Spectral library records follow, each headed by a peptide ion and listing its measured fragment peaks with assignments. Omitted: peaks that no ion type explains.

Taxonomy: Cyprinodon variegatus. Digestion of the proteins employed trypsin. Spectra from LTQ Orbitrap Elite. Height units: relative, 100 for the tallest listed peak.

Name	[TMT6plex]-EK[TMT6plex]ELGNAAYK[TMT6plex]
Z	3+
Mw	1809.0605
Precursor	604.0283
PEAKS
peak 230.17 100 [intact tag],
peak 1129.65 58 [b6],
peak 376.28 37 [y1],
peak 1200.69 34 [b7],
peak 845.51 33 [b3],
peak 1172.70 25 [a7],
peak 539.34 21 [y2],
peak 817.52 21 [a3],
peak 1101.67 20 [a6],
peak 610.38 17 [y3],
peak 1271.73 17 [b8],
peak 358.74 11 [b2²⁺],
peak 359.21 11 [b1],
peak 331.22 10 [a1],
peak 852.48 10 [y6],
peak 681.41 9 [y4]
END
Assignment confidence: almost certain, 99%

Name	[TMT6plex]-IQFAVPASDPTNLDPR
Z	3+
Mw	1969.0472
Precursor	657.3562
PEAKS
peak 272.17 100 [y2],
peak 618.38 44 [b3],
peak 471.31 41 [b2],
peak 689.42 39 [b4],
peak 812.43 18 [y7],
peak 175.12 15 [y1],
peak 230.17 15 [intact tag],
peak 788.49 13 [b5],
peak 120.08 11 [imm. F],
peak 343.25 11 [b1],
peak 169.10 11 [int PA],
peak 255.15 11 [y2-NH3],
peak 661.42 10 [a4],
peak 590.39 9 [a3],
peak 141.10 8 [int PA-CO],
peak 541.26 7 [int PTNLD],
peak 315.26 6 [a1],
peak 313.15 5 [int PTN],
peak 371.16 4 [int PASD],
peak 760.49 4 [a5]
END
Assignment confidence: almost certain, 99%

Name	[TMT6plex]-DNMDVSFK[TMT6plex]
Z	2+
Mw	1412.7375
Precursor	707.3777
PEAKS
peak 705.31 100 [b4],
peak 230.17 96 [intact tag],
peak 345.20 27 [b1],
peak 376.28 27 [y1],
peak 610.38 27 [y3],
peak 1413.74 23 [p],
peak 709.44 21 [y4],
peak 459.24 19 [b2],
peak 804.38 14 [b5],
peak 562.29 12 [a3],
peak 590.28 11 [b3],
peak 824.47 10 [y5],
peak 431.24 9 [a2],
peak 523.34 8 [y2],
peak 863.41 7 [a6],
peak 891.40 5 [b6],
peak 776.38 5 [a5],
peak 874.38 5 [b6-NH3],
peak 1069.55 5 [y7]
END
Assignment confidence: almost certain, 99%